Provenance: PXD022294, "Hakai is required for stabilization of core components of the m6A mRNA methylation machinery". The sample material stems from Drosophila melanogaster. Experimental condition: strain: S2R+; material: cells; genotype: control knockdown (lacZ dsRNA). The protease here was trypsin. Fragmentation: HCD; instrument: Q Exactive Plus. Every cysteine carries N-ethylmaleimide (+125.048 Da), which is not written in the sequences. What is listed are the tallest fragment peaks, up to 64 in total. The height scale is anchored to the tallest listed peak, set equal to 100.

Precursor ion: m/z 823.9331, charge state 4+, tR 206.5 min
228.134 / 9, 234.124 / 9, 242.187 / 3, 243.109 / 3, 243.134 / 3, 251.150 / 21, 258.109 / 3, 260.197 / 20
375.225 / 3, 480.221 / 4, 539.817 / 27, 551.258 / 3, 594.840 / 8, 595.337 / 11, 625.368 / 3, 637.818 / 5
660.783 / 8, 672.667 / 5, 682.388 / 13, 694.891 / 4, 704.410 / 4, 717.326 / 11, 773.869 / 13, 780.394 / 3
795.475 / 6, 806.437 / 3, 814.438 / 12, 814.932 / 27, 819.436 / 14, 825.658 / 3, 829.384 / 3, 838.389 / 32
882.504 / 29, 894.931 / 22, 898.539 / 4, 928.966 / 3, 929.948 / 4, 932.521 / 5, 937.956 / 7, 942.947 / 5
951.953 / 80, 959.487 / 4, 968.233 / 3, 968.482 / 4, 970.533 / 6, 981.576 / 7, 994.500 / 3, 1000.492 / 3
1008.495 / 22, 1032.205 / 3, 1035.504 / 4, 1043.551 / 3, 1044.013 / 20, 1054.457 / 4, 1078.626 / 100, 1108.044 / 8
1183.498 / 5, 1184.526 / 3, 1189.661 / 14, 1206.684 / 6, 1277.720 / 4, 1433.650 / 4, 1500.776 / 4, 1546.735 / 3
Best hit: LHNDATTWDEHIIELNLAQPVSLGHIDLK (secure, 99%)
Modifications: none; Elemental formula: C147H230N40O46; Monoisotopic mass: 3291.6888 Da; Share of listed intensity explained: 78%; Cleavages seen: 21 of 28; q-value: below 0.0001; From protein: Dual E2 ubiquitin-conjugating enzyme/E3 ubiquitin-protein ligase BIRC6 (Bruce, A0A0B4KG50); Location: 1056-1084; Protein's organism: Drosophila melanogaster
Assigned peaks: y6 3+ (228.134), y2-H2O (242.187), internal-IE (243.134), b2 (251.150), y2 (260.197), y3 (375.225), b4 (480.221), y10 2+ (539.817), b5 (551.258), y11-H2O 2+ (594.840), y11-NH3 2+ (595.337), y5 (625.368), b11 2+ (660.783), b17 3+ (672.667), y6 (682.388), b12 2+ (717.326), b13 2+ (773.869), y7 (795.475), b14-H2O 2+ (829.384), b14 2+ (838.389), y8 (882.504), b15 2+ (894.931), b16-H2O 2+ (942.947), b16 2+ (951.953), y9 (981.576), b17 2+ (1008.495), b18-NH3 2+ (1035.504), b18 2+ (1044.013), b9 (1054.457), y10 (1078.626), b19 2+ (1108.044), b10 (1183.498), y11-NH3 (1189.661), y11 (1206.684), y12 (1277.720), b12 (1433.650), b13 (1546.735)